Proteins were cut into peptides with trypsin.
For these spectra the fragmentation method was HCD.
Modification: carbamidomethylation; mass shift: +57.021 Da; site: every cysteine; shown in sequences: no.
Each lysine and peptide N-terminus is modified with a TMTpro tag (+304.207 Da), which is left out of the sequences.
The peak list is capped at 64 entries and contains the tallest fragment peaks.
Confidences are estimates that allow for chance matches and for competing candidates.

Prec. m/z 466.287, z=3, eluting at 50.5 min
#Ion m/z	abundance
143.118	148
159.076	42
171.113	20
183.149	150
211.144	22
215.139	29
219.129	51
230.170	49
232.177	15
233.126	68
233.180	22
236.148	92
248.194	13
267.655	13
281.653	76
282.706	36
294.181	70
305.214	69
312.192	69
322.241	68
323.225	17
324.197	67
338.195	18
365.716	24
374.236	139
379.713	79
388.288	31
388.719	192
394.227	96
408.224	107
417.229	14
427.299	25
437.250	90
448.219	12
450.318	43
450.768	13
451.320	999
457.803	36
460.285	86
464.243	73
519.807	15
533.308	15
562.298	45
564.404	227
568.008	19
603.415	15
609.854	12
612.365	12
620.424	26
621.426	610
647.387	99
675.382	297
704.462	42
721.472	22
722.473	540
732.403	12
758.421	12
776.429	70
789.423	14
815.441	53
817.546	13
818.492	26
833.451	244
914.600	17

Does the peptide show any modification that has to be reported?
None to report.

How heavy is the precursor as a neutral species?
Evaluating 3 × (m/z − 1.00728) gives 1395.839 Da.

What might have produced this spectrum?
CPLTGLK (99%)

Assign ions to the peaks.
143.118 [internal GL-CO], 159.076 [internal TG], 171.113 [internal GL], 183.149 [internal PL-CO], 211.144 [internal PL], 215.139 [internal LT], 282.706 [y2 2+], 294.181 [internal PLT-H2O], 305.214 [cleaved tag], 312.192 [internal PLT], 437.250 [a1], 451.320 [y1], 457.803 [y6-H2O 2+], 460.285 [p-H2O 3+], 562.298 [b2], 564.404 [y2], 603.415 [y3-H2O], 621.426 [y3], 647.387 [a3], 675.382 [b3], 704.462 [y4-H2O], 722.473 [y4], 758.421 [b4-H2O], 776.429 [b4], 815.441 [b5-H2O], 817.546 [y5-H2O], 833.451 [b5], 914.600 [y6-H2O]

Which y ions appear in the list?
y1, y2, y3 and y4.

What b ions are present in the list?
b2, b3, b4 and b5.

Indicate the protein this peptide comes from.
Trafficking protein particle complex 8 (Trappc8, A0A286YCX6), residues 943 to 949.

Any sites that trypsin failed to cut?
Missed cleavages: none.